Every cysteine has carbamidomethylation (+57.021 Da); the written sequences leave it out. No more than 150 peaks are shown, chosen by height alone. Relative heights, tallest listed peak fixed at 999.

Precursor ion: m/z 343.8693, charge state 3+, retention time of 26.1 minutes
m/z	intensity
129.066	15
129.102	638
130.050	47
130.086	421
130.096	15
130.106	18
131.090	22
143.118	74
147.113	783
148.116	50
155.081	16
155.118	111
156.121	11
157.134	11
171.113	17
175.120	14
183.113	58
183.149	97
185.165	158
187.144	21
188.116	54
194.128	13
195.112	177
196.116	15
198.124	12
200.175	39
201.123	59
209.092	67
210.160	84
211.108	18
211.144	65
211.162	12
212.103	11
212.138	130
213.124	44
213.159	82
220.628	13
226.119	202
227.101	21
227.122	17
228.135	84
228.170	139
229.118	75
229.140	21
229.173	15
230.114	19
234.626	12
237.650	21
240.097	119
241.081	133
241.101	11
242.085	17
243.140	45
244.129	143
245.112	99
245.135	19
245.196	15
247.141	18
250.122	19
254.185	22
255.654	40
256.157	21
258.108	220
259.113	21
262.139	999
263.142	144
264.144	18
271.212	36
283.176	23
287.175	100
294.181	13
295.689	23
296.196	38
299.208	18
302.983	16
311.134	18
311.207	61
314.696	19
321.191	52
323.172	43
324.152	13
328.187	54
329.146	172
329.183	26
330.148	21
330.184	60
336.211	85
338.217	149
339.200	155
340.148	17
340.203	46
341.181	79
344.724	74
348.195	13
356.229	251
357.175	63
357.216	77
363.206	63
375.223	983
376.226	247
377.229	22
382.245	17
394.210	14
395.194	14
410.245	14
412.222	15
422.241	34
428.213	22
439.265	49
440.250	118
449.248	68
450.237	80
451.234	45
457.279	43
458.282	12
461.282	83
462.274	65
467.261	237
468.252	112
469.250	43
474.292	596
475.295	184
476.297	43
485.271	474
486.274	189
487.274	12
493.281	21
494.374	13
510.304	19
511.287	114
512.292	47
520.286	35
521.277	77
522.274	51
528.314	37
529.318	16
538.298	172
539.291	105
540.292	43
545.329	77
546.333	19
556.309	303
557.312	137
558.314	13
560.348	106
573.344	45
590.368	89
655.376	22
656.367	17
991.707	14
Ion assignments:
- y1, 147.113
- y2, 262.139
- y3, 375.223
- y3++, 188.116
- y4, 474.292
- y4++, 237.650
- y5, 545.329
- b2, 228.170
- b3, 356.229
- b4, 485.271
- b4++, 243.140
- b5, 556.309
- b6, 655.376
- y1-H2O, 129.102
- y1-NH3, 130.086
- y2-H2O, 244.129
- y2-NH3, 245.112
- y3-H2O, 357.216
- y6-H2O, 656.367
- b2-H2O, 210.160
- b2-NH3, 211.144
- b3-H2O, 338.217
- b3-NH3, 339.200
- b4-H2O, 467.261
- b4-NH3++, 234.626
- b5-H2O, 538.298
- a2, 200.175
- a4, 457.279
- a5, 528.314
- int AV-CO, 143.118
- int AV, 171.113
- int VL-CO, 185.165
- int LD-CO, 201.123
- int VL, 213.159
- int VQ, 228.135
- int LD, 229.118
- int QE-CO, 230.114
- int QE-H2O, 240.097
- int QE, 258.108
- int QEA-H2O, 311.134
- int VLD, 328.187
- int QEA, 329.146
- int VQE, 357.175
- int VQEA, 428.213
- y1-NH3 iso1, 131.090
- y1 iso1, 148.116
- b2-H2O iso1, 211.162
- int VQ iso1, 229.140
- b2 iso1, 229.173
- int QE-H2O iso1, 241.101
- y2-H2O iso1, 245.135
- int QE iso1, 259.113
- y2 iso1, 263.142
- y2 iso2, 264.144
- int QEA iso1, 330.148
- b3-NH3 iso1, 340.203
- y3 iso1, 376.226
- y3 iso2, 377.229
- a4 iso1, 458.282
- y4 iso1, 475.295
- y4 iso2, 476.297
- b4 iso1, 486.274
- b4 iso2, 487.274
- a5 iso1, 529.318
- y5 iso1, 546.333
- b5 iso1, 557.312
- b5 iso2, 558.314
Sequences that fit:
1. KVQEAVLDK, 0.99
Mods: none | Molecular formula: C45H80N12O15 | Calculated mass: 1028.5866 Da | Precursor error: -0.5 ppm | Backbone bonds with an ion: 7 of 8 | Species: Homo sapiens | Residues whose order the peaks leave open: K1-V2

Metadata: Species: Homo sapiens. enzyme=trypsin. Peptide fragmentation: HCD.